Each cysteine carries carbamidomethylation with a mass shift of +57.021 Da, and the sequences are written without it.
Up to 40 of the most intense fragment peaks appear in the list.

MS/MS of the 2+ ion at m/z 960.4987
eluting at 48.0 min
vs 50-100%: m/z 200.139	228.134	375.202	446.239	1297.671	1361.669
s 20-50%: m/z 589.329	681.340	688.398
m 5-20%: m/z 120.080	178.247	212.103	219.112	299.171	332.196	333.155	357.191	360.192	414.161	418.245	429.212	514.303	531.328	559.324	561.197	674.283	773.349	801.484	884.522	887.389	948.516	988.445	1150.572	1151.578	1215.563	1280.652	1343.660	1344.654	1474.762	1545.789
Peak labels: 120.080 -> immonium F, 200.139 -> a2, 212.103 -> internal PN, 219.112 -> internal FA, 228.134 -> b2, 332.196 -> internal IFA, 357.191 -> b3-H2O, 360.192 -> internal M[Oxidation]IV, 375.202 -> b3, 414.161 -> internal PNSD, 418.245 -> a4, 429.212 -> b4-NH3, 446.239 -> b4, 531.328 -> a5, 559.324 -> b5, 561.197 -> internal PNSDM[Oxidation], 589.329 -> y5, 674.283 -> internal PNSDM[Oxidation]I, 681.340 -> y12^2, 688.398 -> y6, 801.484 -> y7, 884.522 -> y8-CH4SO, 948.516 -> y8, 1150.572 -> y10, 1151.578 -> y10 M+1, 1215.563 -> b11-NH3, 1297.671 -> y12-CH4SO, 1343.660 -> y12-H2O, 1344.654 -> y12-NH3, 1361.669 -> y12, 1474.762 -> y13, 1545.789 -> y14
Putative peptide: NIFAIPNSDM[Oxidation]IVNTNLK
Posterior probability: 99%
Modifications: oxidation on M10
Precursor error: +0.3 ppm
Bond coverage: 9 of 16
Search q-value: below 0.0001
Observed mass: 1918.983 Da
Order taken from the database: N1-I2, P6-N7, S8-D9, N13-K17

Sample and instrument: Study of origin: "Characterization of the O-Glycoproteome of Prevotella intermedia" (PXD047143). The sample is from Prevotella intermedia ATCC 25611 = DSM 20706. Sample conditions: strain: ATCC 25611. Enzyme used for proteolysis: trypsin. Mass spectrometer: Orbitrap Fusion Lumos.